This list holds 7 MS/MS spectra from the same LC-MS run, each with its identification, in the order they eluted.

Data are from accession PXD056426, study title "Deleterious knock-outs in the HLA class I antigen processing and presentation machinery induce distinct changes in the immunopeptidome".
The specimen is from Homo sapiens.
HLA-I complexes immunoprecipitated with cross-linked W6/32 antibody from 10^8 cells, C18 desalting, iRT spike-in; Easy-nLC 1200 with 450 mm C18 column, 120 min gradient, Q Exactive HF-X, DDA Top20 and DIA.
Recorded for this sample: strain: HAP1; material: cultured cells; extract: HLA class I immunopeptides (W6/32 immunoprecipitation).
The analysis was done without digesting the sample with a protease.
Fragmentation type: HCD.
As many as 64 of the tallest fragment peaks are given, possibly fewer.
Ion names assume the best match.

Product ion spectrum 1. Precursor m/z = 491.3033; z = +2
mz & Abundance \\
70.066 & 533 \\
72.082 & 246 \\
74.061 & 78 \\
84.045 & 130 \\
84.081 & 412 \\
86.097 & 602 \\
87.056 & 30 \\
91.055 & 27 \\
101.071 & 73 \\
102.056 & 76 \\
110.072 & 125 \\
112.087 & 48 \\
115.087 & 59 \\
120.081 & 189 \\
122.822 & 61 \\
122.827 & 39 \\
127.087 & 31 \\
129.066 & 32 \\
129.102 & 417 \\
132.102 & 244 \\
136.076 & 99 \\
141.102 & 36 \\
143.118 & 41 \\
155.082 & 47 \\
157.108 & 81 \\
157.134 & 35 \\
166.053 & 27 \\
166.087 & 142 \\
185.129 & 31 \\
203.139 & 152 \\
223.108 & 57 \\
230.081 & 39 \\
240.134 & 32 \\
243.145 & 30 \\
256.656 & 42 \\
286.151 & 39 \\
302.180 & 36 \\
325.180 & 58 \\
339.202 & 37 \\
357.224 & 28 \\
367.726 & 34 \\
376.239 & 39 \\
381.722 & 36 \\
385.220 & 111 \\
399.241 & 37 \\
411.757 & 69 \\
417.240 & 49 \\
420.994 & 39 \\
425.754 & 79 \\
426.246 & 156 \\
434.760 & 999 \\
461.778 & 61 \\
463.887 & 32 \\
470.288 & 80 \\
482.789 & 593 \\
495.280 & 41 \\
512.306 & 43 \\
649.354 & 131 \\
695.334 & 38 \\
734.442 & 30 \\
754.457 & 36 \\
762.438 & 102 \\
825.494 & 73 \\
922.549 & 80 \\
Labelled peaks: 132.102 -> y1 | 203.139 -> y2 | 754.457 -> y7 | 825.494 -> y8 | 512.306 -> b4 | 256.656 -> b4^2+ | 425.754 -> b8^2+ | 185.129 -> y2-18 | 495.280 -> b4-17 | 649.354 -> b6-17 | 325.180 -> b6-17^2+ | 762.438 -> b7-17 | 381.722 -> b7-17^2+ | 417.240 -> b8-17^2+ | 482.789 -> precursor-17^2+ | 339.202 -> internal PGLA | 70.066 -> P immonium | 84.045 -> Q-17 immonium | 86.097 -> L/I immonium | 101.071 -> Q immonium | 112.087 -> R-17 immonium
Leading candidate: RAQRPGLAL
Posterior probability: 99%

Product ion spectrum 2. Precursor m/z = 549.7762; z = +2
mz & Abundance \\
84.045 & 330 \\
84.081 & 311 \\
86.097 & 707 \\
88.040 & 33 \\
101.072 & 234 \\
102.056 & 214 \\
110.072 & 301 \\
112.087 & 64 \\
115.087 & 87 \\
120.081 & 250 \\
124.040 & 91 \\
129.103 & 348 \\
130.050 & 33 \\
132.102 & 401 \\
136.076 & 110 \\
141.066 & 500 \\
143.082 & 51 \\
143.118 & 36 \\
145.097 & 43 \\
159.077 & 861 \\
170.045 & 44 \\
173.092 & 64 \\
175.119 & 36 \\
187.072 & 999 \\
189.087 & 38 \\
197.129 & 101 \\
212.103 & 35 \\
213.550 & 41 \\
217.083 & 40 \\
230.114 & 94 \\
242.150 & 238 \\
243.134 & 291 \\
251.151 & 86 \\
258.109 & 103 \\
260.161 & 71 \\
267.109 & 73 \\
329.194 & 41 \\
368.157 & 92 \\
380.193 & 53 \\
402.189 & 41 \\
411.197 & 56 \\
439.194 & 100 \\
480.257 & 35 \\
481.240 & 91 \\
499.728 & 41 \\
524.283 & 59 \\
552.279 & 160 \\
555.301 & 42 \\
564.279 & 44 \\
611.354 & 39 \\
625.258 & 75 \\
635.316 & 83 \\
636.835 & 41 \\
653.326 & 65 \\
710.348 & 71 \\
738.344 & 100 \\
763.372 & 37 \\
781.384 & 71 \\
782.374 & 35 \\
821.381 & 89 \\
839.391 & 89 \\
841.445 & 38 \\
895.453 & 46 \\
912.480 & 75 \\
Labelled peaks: 132.102 -> y1 | 260.161 -> y2 | 611.354 -> y5 | 841.445 -> y7 | 912.480 -> y8 | 187.072 -> b2 | 258.109 -> b3 | 625.258 -> b6 | 738.344 -> b7 | 839.391 -> b8 | 242.150 -> y2-18 | 243.134 -> y2-17 | 895.453 -> y8-17 | 821.381 -> b8-18 | 411.197 -> b8-18^2+ | 159.077 -> a2 | 230.114 -> a3 | 710.348 -> a7 | 145.097 -> internal AT-28 | 173.092 -> internal AT | 251.151 -> internal HL | 267.109 -> internal EH | 368.157 -> internal TEH | 380.193 -> internal EHL | 439.194 -> internal ATEH | 480.257 -> internal HLTQ | 481.240 -> internal TEHL | 84.045 -> E-18 immonium | 86.097 -> L/I immonium | 101.072 -> Q immonium | 102.056 -> E immonium | 110.072 -> H immonium
Leading candidate: GEATEHLTQL
Posterior probability: 99%

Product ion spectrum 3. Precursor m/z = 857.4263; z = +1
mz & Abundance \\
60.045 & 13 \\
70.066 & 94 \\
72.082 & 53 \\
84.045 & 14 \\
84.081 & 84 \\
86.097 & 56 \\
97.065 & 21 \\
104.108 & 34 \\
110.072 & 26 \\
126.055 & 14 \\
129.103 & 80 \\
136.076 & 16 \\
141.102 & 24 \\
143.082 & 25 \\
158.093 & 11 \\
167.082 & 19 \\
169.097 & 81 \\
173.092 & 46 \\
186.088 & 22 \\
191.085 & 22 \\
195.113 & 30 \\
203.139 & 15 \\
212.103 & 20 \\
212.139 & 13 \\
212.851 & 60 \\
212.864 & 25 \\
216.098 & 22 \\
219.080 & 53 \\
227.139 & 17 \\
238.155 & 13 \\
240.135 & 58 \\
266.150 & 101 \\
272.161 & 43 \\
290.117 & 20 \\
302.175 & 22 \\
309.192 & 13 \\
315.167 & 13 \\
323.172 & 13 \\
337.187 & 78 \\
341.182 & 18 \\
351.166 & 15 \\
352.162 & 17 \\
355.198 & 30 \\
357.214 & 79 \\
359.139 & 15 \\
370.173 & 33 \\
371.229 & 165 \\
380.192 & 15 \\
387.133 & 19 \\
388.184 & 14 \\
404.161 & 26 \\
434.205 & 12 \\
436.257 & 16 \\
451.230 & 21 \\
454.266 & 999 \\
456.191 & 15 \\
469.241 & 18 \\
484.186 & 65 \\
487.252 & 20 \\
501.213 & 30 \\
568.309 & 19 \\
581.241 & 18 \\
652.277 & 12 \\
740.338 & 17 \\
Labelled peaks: 357.214 -> y4 | 454.266 -> y5 | 568.309 -> y6 | 219.080 -> b2 | 290.117 -> b3 | 404.161 -> b4 | 501.213 -> b5 | 740.338 -> b8 | 387.133 -> b4-17 | 484.186 -> b5-17 | 581.241 -> b6-17 | 652.277 -> b7-17 | 60.045 -> a1 | 191.085 -> a2 | 141.102 -> internal PA-28 | 143.082 -> internal AA | 158.093 -> internal AN-28 | 169.097 -> internal PA | 186.088 -> internal AN | 195.113 -> internal PP | 212.103 -> internal NP | 240.135 -> internal PAA | 266.150 -> internal PPA | 337.187 -> internal PPAA | 380.192 -> internal ANPP | 70.066 -> P immonium | 72.082 -> V immonium
Leading candidate: SMANPPAAV
Posterior probability: 99%

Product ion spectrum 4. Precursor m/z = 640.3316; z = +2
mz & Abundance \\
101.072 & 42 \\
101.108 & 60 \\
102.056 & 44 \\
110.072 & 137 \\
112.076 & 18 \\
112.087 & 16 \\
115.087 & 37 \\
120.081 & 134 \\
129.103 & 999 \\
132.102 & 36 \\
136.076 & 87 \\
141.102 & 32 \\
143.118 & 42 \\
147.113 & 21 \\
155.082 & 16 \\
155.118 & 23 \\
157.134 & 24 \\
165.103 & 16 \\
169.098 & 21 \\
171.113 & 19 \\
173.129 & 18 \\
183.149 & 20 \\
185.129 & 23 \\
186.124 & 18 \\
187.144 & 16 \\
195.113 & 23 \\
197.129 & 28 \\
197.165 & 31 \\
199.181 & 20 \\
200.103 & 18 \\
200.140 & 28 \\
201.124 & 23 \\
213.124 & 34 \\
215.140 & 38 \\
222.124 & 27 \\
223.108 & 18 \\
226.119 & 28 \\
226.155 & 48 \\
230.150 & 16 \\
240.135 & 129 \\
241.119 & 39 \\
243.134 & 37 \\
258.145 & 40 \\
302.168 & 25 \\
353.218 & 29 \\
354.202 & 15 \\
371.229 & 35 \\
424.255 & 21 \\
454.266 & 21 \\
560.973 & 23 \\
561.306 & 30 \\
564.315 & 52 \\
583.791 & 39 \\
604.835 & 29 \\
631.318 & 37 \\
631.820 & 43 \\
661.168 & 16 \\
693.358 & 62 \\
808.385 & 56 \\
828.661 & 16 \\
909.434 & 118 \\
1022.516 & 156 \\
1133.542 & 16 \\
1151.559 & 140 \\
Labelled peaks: 132.102 -> y1 | 564.315 -> y4 | 693.358 -> y5 | 808.385 -> y6 | 909.434 -> y7 | 1022.516 -> y8 | 1151.559 -> y9 | 258.145 -> b2 | 371.229 -> b3 | 243.134 -> y2-18 | 1133.542 -> y9-18 | 240.135 -> b2-18 | 241.119 -> b2-17 | 353.218 -> b3-18 | 354.202 -> b3-17 | 454.266 -> b4-18 | 101.108 -> a1 | 230.150 -> a2 | 631.820 -> precursor-17^2+ | 102.056 -> E immonium | 112.087 -> R-17 immonium | 120.081 -> F immonium
Leading candidate: KELTDEFREL
Posterior probability: 99%

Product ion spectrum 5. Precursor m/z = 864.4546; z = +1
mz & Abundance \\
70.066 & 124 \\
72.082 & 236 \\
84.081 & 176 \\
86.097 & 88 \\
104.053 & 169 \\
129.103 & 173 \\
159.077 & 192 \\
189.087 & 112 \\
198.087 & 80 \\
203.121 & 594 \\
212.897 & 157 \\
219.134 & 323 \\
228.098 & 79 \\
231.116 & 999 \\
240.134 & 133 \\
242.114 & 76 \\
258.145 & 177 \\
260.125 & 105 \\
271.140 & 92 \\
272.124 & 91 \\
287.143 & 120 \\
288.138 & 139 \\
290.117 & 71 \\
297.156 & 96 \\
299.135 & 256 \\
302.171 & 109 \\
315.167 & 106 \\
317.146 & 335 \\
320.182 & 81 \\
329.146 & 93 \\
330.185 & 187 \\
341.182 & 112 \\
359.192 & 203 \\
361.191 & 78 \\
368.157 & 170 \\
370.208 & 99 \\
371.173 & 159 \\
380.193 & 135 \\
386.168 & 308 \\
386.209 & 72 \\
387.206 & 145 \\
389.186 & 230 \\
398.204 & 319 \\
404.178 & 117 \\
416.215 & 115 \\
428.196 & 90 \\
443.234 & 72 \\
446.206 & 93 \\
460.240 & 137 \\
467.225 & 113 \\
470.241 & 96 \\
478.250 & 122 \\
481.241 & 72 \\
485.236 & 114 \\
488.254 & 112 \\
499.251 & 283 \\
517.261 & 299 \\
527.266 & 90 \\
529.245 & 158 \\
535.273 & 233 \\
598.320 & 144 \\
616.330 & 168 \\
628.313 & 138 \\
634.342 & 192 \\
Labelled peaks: 219.134 -> y2 | 320.182 -> y3 | 478.250 -> y5 | 535.273 -> y6 | 634.342 -> y7 | 231.116 -> b2 | 330.185 -> b3 | 387.206 -> b4 | 488.254 -> b5 | 302.171 -> y3-18 | 359.192 -> y4-18 | 460.240 -> y5-18 | 517.261 -> y6-18 | 616.330 -> y7-18 | 470.241 -> b5-18 | 527.266 -> b6-18 | 628.313 -> b7-18 | 203.121 -> a2 | 159.077 -> internal GT | 189.087 -> internal TS | 240.134 -> internal VGT-18 | 242.114 -> internal TGT-18 | 258.145 -> internal VGT | 260.125 -> internal TGT | 315.167 -> internal VGTG | 317.146 -> internal GTGT | 72.082 -> V immonium | 86.097 -> L/I immonium | 104.053 -> M immonium
Leading candidate: MVVGTGTSL
Posterior probability: 99%

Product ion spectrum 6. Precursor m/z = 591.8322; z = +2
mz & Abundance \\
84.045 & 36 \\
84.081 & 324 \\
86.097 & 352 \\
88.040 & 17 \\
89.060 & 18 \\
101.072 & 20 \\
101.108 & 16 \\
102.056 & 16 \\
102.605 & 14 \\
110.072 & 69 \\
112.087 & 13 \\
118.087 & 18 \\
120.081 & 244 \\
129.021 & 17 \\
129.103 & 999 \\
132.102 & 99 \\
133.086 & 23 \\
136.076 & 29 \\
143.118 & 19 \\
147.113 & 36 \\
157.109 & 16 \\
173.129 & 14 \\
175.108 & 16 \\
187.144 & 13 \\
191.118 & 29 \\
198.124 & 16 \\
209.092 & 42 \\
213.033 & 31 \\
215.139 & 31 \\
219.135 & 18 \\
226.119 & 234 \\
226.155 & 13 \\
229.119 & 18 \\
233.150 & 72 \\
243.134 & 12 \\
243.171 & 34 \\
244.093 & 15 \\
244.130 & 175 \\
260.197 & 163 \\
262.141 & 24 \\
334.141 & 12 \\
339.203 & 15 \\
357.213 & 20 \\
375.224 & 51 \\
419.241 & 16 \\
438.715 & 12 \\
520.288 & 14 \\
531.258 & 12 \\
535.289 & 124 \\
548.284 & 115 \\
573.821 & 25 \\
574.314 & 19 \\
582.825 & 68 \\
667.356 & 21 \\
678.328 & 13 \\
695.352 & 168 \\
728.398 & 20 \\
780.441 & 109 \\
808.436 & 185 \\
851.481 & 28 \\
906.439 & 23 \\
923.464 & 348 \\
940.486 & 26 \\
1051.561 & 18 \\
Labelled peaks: 132.102 -> y1 | 260.197 -> y2 | 375.224 -> y3 | 419.241 -> b3 | 548.284 -> b4 | 695.352 -> b5 | 808.436 -> b6 | 923.464 -> b7 | 1051.561 -> b8 | 243.171 -> y2-17 | 357.213 -> y3-18 | 531.258 -> b4-17 | 678.328 -> b5-17 | 906.439 -> b7-17 | 520.288 -> a4 | 667.356 -> a5 | 780.441 -> a6 | 582.825 -> precursor-18^2+ | 229.119 -> internal LD | 244.130 -> internal DK | 84.045 -> E-18 immonium | 84.081 -> K-17 immonium | 86.097 -> L/I immonium | 88.040 -> D immonium | 101.108 -> K immonium | 102.056 -> E immonium | 112.087 -> R-17 immonium | 120.081 -> F immonium | 136.076 -> Y immonium
Leading candidate: RVYEFLDKL
Posterior probability: 99%

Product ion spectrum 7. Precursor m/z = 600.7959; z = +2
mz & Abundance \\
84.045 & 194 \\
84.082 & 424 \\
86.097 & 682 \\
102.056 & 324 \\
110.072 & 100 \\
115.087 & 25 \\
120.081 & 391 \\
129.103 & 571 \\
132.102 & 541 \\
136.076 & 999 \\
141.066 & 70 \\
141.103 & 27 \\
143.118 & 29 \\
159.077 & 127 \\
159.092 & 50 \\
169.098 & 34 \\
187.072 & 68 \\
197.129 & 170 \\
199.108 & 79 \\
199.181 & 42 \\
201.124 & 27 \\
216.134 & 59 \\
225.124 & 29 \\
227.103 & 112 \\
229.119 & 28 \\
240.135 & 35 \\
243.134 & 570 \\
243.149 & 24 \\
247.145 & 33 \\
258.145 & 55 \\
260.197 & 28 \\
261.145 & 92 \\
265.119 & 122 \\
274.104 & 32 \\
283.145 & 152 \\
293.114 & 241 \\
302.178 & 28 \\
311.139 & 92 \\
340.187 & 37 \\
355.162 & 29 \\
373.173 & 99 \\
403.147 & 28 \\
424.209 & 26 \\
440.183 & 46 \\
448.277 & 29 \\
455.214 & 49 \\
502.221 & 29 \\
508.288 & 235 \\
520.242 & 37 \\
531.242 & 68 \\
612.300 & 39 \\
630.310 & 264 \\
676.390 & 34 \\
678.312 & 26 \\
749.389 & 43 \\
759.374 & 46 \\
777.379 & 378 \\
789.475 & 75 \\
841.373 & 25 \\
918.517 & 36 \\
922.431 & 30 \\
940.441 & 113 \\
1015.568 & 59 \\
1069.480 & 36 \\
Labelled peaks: 132.102 -> y1 | 261.145 -> y2 | 424.209 -> y3 | 258.145 -> b2 | 373.173 -> b3 | 531.242 -> b5 | 630.310 -> b6 | 777.379 -> b7 | 940.441 -> b8 | 1069.480 -> b9 | 243.134 -> y2-18 | 240.135 -> b2-18 | 355.162 -> b3-18 | 612.300 -> b6-18 | 759.374 -> b7-18 | 922.431 -> b8-18 | 749.389 -> a7 | 141.066 -> internal SA-18 | 159.077 -> internal SA | 247.145 -> internal VF | 265.119 -> internal YE-28 | 274.104 -> internal DSA | 283.145 -> internal FY-28 | 293.114 -> internal YE | 311.139 -> internal FY | 403.147 -> internal EDSA | 440.183 -> internal FYE | 84.045 -> E-18 immonium | 84.082 -> K-17 immonium | 86.097 -> L/I immonium | 102.056 -> E immonium | 120.081 -> F immonium | 136.076 -> Y immonium
Leading candidate: KEDSAVFYEL
Posterior probability: 99%